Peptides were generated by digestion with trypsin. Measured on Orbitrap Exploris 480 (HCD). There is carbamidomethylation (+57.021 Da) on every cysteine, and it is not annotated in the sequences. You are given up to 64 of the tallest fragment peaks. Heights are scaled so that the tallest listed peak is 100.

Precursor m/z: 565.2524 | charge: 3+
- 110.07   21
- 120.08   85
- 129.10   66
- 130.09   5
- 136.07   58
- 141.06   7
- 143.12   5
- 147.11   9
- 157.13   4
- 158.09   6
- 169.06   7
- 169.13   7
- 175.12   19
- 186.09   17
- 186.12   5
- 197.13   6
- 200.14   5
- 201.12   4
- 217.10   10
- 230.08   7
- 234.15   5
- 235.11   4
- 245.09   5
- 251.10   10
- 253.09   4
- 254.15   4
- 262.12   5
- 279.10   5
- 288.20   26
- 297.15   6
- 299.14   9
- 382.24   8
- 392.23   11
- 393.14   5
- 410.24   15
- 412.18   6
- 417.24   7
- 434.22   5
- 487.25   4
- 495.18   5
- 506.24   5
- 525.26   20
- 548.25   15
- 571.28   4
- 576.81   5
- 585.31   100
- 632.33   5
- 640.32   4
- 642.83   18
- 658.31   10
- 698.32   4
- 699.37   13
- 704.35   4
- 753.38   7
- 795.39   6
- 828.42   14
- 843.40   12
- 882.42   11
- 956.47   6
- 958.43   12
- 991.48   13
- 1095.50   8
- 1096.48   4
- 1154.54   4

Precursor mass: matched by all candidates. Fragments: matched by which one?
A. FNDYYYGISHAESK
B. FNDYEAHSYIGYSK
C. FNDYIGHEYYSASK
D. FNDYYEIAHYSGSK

Option A. Per candidate, the matched b and y ions number 9 for A, 4 for B, 4 for C and 5 for D.

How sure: 0.99
Ion assignments:
- y1, 147.11
- y2, 234.15
- y4, 434.22
- y5, 571.28
- y6, 658.31
- y8, 828.42
- y9, 991.48
- y10, 1154.54
- b2, 262.12
- y1-H2O, 129.10
- y1-NH3, 130.09
- y7-H2O, 753.38
- b2-NH3, 245.09
- internal-NDY, 393.14
- Imm-H, 110.07
- Imm-F, 120.08
- Imm-Y, 136.07